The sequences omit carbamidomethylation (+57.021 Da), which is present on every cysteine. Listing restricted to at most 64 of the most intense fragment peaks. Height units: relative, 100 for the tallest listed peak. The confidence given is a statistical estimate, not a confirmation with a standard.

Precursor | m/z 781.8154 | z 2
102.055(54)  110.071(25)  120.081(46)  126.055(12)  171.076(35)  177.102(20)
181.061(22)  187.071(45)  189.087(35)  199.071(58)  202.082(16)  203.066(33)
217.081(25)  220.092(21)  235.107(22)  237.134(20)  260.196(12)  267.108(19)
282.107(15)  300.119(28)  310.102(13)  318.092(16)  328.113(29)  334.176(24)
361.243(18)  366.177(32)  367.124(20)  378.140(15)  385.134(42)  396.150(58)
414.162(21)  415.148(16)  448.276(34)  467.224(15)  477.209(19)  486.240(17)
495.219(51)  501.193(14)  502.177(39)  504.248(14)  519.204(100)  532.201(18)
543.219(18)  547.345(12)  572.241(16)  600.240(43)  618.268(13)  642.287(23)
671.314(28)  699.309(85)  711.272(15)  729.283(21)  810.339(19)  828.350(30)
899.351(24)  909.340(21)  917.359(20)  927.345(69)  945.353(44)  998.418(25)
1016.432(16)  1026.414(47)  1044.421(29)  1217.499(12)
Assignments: y2 +NS = 220.092, y5 +PSD = 519.204, y6 +V = 618.268, y11 = 1217.499, b2 +ES = 217.081, b8 = 945.353, b9 +V = 1044.421, b13 2+ = 729.283, y2-H2O = 202.082, y2-NH3 = 203.066, y3-NH3 = 318.092, y5-H2O = 501.193, y5-NH3 = 502.177, y11-H2O 2+ = 600.240, b2-H2O = 199.071, b3-H2O = 328.113, b4-H2O = 385.134, b5-H2O = 532.201, b8-H2O = 927.345, b9-H2O = 1026.414, a1 = 102.055, a2 = 189.087, a8 = 917.359, a9 = 1016.432, internal EG = 187.071, internal HV = 237.134, internal EH = 267.108, internal PSD-H2O = 282.107, internal PSD = 300.119, internal EHV = 366.177, internal EEH-H2O = 378.140, internal EEH = 396.150, internal PSDN = 414.162, internal EEHV = 495.219, internal FEEH = 543.219, immonium H = 110.071, immonium F = 120.081
ID: ESEGFEEHVPSDNS (very likely, 90%)
Modified residues: none | Theoretical neutral mass: 1561.6169 Da | Mass error: -0.4 ppm | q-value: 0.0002 | Order not fixed by the main ion series: E1-S2, G4-H8, P10-D12

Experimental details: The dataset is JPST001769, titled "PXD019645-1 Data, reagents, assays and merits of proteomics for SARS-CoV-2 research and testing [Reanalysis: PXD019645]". The digesting enzyme was trypsin. The peptides were measured on Orbitrap Fusion Lumos.